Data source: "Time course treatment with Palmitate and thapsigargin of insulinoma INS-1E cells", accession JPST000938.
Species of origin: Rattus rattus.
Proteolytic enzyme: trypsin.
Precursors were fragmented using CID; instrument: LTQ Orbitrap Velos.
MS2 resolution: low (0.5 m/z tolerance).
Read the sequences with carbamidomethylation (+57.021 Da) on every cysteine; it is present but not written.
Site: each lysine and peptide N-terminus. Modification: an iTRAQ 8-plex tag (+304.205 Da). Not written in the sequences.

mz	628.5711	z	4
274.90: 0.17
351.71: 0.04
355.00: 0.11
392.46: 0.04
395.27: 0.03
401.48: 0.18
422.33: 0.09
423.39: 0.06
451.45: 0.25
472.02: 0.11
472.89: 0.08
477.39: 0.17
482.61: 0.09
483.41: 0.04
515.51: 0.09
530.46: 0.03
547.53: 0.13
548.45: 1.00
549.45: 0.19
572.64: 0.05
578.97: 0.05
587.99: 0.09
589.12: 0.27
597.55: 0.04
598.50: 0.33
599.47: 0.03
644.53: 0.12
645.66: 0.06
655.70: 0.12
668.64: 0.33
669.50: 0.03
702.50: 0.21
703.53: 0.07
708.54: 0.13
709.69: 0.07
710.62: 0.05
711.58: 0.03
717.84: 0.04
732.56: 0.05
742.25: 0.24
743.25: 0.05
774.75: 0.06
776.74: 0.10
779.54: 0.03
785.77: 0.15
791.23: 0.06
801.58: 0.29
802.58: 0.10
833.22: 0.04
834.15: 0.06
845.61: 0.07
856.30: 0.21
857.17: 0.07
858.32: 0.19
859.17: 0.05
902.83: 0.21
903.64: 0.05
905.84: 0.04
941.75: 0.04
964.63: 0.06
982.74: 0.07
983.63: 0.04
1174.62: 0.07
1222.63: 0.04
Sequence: GDPQVYEELFSYACPK (confidence 0.99)
Formula: C100[13C]14H171N25[15N]2O34S; Calculated mass: 2510.2613 Da; Precursor mass error: -2.4 ppm; Explained intensity: 71%; Bonds covered: 13 of 15; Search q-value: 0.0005; Residues the ladder does not order: G1-D2, P3-Q4
Matched peaks:
- y1, 451.45
- y2, 548.45
- y2++, 274.90
- y3, 708.54
- y3++, 355.00
- y4, 779.54
- y5++, 472.02
- y6++, 515.51
- y7++, 589.12
- y10++, 774.75
- y11++, 856.30
- b2, 477.39
- b4, 702.50
- b5, 801.58
- b5++, 401.48
- b6, 964.63
- b7++, 547.53
- b8, 1222.63
- b9++, 668.64
- b10++, 742.25
- b11++, 785.77
- b13++, 902.83
- b14++, 982.74
- y2-H2O, 530.46
- b11-H2O++, 776.74
- b12-H2O++, 858.32
- y2 isotope, 549.45
- b4 isotope, 703.53
- y3 isotope, 709.69
- b5 isotope, 802.58